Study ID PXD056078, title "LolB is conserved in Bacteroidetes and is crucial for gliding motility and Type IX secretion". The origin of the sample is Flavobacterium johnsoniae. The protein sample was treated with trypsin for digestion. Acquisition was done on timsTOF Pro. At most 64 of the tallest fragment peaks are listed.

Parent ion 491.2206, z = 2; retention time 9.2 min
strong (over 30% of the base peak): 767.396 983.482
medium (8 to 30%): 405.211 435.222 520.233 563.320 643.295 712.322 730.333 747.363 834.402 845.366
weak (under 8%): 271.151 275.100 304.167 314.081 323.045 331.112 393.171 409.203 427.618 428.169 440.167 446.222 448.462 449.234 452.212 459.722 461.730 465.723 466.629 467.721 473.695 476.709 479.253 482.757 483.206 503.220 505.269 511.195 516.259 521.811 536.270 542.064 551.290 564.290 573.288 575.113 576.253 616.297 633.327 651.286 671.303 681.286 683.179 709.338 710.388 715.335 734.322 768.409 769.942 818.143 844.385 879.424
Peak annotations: {"y2": 304.17, "b3-H2O": 331.11, "y3": 405.21, "y4-NH3": 503.22, "y4": 520.23, "y5-NH3": 616.30, "y5": 633.33, "y6-NH3": 730.33, "y6": 747.36, "y7": 834.40}
Potential peptides:
* M[+15.9949]SNIDTER - 99%
Molecular formula: C37H64N12O17S
Calculated mass: 980.4233 Da
Precursor mass error: +3.4 ppm
Explained intensity: 18%
Observed mass: 980.427 Da
Order not shown by the fragments: E7-R8